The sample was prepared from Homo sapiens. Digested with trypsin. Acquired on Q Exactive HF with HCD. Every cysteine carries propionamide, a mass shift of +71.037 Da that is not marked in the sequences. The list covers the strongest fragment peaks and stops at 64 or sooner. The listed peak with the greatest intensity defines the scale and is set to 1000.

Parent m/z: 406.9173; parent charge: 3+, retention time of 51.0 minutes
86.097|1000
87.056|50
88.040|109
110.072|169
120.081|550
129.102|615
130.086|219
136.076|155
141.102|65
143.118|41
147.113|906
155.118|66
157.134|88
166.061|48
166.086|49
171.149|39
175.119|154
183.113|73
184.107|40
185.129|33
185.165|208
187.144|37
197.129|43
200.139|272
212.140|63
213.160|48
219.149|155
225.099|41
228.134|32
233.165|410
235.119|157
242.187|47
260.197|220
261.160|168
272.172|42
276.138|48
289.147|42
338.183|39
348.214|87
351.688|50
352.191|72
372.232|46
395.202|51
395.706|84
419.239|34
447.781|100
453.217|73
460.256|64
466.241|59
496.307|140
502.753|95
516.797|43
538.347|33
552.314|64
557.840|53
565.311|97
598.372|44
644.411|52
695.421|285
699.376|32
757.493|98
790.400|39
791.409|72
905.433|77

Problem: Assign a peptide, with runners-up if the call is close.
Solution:
1) NIPHLAANLKK (fairly high)

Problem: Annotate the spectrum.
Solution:
mz,ion
86.097,immonium L/I
147.113,y1
129.102,y1-H2O
200.139,a2
130.086,y1-NH3
110.072,immonium H
496.307,y9++
447.781,y8++
757.493,y7
644.411,y6
87.056,a1
419.239,internal-PHLA
228.134,b2

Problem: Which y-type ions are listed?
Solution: y1, y6, y7, y8 and y9.